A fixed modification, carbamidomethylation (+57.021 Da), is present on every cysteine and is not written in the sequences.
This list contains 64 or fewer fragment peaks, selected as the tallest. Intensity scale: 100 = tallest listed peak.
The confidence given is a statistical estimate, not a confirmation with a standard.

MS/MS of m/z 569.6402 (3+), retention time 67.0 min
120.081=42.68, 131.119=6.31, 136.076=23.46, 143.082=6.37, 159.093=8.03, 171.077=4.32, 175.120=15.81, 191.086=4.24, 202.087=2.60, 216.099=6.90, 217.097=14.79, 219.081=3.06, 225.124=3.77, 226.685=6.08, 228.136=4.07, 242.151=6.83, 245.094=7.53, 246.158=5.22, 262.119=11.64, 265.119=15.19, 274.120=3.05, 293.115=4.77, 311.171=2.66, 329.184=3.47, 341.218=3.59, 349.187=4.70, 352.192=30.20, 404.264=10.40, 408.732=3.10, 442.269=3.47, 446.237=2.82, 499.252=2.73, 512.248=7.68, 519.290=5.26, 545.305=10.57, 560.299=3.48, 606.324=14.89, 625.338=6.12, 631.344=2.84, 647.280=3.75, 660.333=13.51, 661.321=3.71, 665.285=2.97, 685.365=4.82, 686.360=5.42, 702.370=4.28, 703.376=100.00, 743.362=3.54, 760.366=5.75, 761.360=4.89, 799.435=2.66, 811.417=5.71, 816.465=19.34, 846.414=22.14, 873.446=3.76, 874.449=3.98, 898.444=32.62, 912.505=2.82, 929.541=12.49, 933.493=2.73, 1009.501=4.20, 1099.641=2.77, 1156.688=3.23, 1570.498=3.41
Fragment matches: 703.376: y6, 120.081: imm(F), 352.192: y6²⁺, 816.465: y7, 175.120: y1, 606.324: y5, 929.541: y8, 262.119: b2, 404.264: y3, 245.094: b2-NH3, 216.099: int. NT, 760.366: b8-H2O, 686.360: y6-NH3, 519.290: y4, 761.360: b8-NH3, 685.365: y6-H2O, 228.136: int. GGL, 874.449: b9-H2O 13C, 873.446: b9-H2O, 647.280: b7-H2O, 341.218: int. GGLL, 329.184: int. TGGL, 1156.688: y11, 408.732: y7²⁺, 665.285: b7, 912.505: y8-NH3, 1099.641: y10, 799.435: y7-NH3
Interpretation: FNTSTGGLLLPSDTKR
How sure: confident
Mods: none; Elemental formula: C74H123N21O25; Monoisotopic mass: 1705.8999 Da; Precursor error: -0.7 ppm; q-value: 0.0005; Protein: X-ray repair cross-complementing protein 6 (XRCC6, P12956); Position in protein: 303-318; Specificity: one end was not made by the enzyme; Order taken from the database: F1-N2, T3-T5, T14-K15

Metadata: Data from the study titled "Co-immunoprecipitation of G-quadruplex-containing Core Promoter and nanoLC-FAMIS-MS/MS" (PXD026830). Species: Homo sapiens. The study asks how G-quadruplex structures in core promoter DNA influence transcription by identifying nuclear proteins that bind a biotin-labeled G4-forming core promoter DNA. Pull-downs with HEK293T nuclear extract were done with or without the G4-stabilizing ligand TMPyP4 (20 µM). The sample: strain: HEK293T; material: nuclear extract; extract: pull-down with biotinylated G4-containing core promoter DNA; treatment: vehicle (DMSO). Proteins were digested with trypsin. Mass spectrometer Orbitrap Exploris 480, fragmentation HCD.